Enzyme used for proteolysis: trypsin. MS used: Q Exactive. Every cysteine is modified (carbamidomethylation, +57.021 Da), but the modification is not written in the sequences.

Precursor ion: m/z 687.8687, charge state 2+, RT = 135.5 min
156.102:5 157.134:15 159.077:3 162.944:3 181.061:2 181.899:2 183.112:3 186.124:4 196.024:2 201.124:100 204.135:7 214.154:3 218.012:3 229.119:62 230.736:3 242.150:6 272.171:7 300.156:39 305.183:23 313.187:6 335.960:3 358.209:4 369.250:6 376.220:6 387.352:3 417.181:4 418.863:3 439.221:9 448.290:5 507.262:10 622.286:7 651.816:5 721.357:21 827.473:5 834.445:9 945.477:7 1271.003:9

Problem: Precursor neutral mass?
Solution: 1373.723 Da. Working: subtract the proton mass 1.00728 from the m/z, then multiply by 2.

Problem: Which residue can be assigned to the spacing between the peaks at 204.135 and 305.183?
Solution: The observed gap, 101.048, agrees with the residue mass of threonine (T), 101.048.

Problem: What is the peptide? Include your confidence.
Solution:
1. DIALQIVDMATGK [0.99]

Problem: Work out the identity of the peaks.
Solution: 159.08 (int. TG), 186.12 (y2-H2O), 201.12 (a2), 204.14 (y2), 214.15 (int. LQ-CO), 229.12 (b2), 242.15 (int. LQ), 300.16 (b3), 305.18 (y3), 313.19 (int. ALQ), 358.21 (y4-H2O), 376.22 (y4), 417.18 (int. VDMA), 507.26 (y5), 622.29 (y6), 721.36 (y7), 834.45 (y8), 945.48 (y9-NH3)